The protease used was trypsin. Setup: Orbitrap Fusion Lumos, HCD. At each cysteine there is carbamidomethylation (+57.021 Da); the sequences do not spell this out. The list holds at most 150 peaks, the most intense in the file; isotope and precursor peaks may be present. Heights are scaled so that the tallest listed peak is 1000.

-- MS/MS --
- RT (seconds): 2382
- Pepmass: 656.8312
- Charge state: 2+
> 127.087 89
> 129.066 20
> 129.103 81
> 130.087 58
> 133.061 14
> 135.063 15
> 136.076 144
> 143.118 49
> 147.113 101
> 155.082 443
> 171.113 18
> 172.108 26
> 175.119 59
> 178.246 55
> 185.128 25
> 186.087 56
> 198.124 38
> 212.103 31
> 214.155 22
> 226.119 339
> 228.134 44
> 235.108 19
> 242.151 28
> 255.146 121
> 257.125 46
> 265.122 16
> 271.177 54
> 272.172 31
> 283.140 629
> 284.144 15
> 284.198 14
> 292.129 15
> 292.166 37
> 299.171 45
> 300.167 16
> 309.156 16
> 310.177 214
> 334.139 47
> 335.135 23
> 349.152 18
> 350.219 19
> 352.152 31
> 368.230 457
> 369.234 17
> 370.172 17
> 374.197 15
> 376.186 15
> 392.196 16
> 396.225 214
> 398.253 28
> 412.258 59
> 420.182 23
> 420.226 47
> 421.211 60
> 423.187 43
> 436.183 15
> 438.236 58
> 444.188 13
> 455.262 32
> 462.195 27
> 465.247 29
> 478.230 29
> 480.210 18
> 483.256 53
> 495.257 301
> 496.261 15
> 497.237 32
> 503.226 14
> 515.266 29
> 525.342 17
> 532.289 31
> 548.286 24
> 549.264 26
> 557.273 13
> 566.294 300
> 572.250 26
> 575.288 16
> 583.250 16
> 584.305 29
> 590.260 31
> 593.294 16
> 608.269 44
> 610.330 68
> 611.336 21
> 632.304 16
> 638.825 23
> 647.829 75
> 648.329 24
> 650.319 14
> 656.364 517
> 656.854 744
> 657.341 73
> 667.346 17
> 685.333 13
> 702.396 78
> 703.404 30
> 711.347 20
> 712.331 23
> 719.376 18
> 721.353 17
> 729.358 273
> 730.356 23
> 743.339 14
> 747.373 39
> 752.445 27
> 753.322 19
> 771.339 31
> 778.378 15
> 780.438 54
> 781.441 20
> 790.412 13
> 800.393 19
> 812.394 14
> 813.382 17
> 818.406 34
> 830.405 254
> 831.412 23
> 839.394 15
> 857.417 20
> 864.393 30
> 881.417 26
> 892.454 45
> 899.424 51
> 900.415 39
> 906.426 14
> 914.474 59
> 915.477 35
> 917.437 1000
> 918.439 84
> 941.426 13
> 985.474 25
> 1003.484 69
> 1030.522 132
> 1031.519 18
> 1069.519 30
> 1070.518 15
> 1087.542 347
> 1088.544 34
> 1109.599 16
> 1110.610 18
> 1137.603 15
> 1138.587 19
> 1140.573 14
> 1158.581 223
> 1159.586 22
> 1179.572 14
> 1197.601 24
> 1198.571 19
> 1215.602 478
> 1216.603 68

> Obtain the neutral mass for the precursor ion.
1311.648 Da; that is (m/z − 1.00728) times 2.

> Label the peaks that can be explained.
917.437 -> y8 | 283.140 -> b4 | 1215.602 -> y12 | 368.230 -> a5 | 155.082 -> b2 | 1087.542 -> y10 | 226.119 -> b3 | 495.257 -> y4 | 566.294 -> y5 | 729.358 -> y6 | 830.405 -> y7 | 1158.581 -> y11 | 396.225 -> b5 | 310.177 -> y2 | 136.076 -> imm(Y) | 1030.522 -> y9 | 255.146 -> a4 | 147.113 -> y1 | 127.087 -> a2 | 918.439 -> y8 13C | 129.103 -> y1-H2O | 647.829 -> precursor-H2O²⁺ | 1003.484 -> b11 | 1216.603 -> y12 13C | 421.211 -> y3-NH3 | 438.236 -> y3 | 130.087 -> y1-NH3 | 186.087 -> int(GQ) | 483.256 -> b6 | 899.424 -> y8-H2O | 143.118 -> int(GI-CO) | 420.226 -> y3-H2O | 334.139 -> int(STY-H2O) | 257.125 -> int(AGQ) | 299.171 -> int(GAGI) | 423.187 -> int(STYA) | 747.373 -> b8 | 900.415 -> y8-NH3 | 198.124 -> a3 | 292.166 -> y2-H2O | 1088.544 -> y10 13C | 818.406 -> b9 | 455.262 -> a6 | 352.152 -> int(STY) | 478.230 -> y4-NH3 | 584.305 -> b7 | 465.247 -> b6-H2O | 242.151 -> int(AGI) | 549.264 -> y5-NH3 | 985.474 -> b11-H2O | 648.329 -> precursor-H2O²⁺ 13C | 1197.601 -> y12-H2O | 831.412 -> y7 13C | 712.331 -> y6-NH3 | 730.356 -> y6 13C | 1159.586 -> y11 13C | 129.066 -> int(GA) | 857.417 -> b10-H2O | 800.393 -> b9-H2O | 1198.571 -> y12-NH3 | 235.108 -> int(YA) | 171.113 -> int(GI) | 719.376 -> a8 | 349.152 -> int(GQY) | 1031.519 -> y9 13C | 813.382 -> y7-NH3 | 369.234 -> a5 13C | 284.144 -> b4 13C | 496.261 -> y4 13C | 292.129 -> int(QY) | 812.394 -> y7-H2O | 1140.573 -> y11-H2O | 790.412 -> a9

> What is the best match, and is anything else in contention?
  PGAGISTYAGQYK, 99%

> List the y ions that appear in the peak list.
y1, y2, y3, y4, y5, y6, y7, y8, y9, y10, y11 and y12.